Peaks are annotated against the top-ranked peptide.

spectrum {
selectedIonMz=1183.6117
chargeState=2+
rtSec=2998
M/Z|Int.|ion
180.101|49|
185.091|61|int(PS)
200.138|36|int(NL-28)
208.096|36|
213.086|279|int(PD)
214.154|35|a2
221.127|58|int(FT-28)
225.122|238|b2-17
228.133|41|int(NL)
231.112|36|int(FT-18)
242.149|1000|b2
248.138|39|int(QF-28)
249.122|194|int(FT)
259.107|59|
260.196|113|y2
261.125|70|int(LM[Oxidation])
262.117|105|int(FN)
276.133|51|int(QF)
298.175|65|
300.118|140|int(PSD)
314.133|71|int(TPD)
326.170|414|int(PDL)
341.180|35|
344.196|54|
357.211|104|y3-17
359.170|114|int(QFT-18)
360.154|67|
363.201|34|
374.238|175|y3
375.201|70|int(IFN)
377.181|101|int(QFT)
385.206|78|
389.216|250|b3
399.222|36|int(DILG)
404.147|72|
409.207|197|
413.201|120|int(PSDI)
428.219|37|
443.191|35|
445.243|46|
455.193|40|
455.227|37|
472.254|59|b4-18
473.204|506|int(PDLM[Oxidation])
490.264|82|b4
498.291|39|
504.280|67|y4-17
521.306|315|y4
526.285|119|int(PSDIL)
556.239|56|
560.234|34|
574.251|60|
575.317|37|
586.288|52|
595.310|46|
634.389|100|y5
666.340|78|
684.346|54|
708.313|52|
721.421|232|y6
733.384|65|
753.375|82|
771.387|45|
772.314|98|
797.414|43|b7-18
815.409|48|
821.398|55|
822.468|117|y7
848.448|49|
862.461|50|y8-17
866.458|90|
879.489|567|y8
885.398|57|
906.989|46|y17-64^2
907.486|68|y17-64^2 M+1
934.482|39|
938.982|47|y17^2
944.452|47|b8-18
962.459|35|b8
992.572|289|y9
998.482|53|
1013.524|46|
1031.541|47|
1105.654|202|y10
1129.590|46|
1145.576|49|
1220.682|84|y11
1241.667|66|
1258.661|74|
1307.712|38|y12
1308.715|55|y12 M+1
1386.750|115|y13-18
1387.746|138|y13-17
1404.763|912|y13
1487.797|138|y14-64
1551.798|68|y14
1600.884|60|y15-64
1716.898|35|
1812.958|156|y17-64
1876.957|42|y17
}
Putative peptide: IQFTPDLM[Oxidation]PSDILGTSIFNLK
How sure: confident
Modifications: oxidation on M8 | Mass error: -6.4 ppm | Explained intensity: 78% | Bond coverage: 16 of 20 | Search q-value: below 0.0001 | Species: Flavobacterium johnsoniae | Order not shown by the fragments: I1-Q2, P5-L7, L20-K21

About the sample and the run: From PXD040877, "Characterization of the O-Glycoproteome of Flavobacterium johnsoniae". The sample under study is from Flavobacterium johnsoniae UW101. Sample details: strain: UW101; material: soluble fraction; extract: SDS-PAGE gel bands, trypsin digest. Enzymatic digestion was performed using trypsin. The spectra were recorded on Orbitrap Fusion Lumos.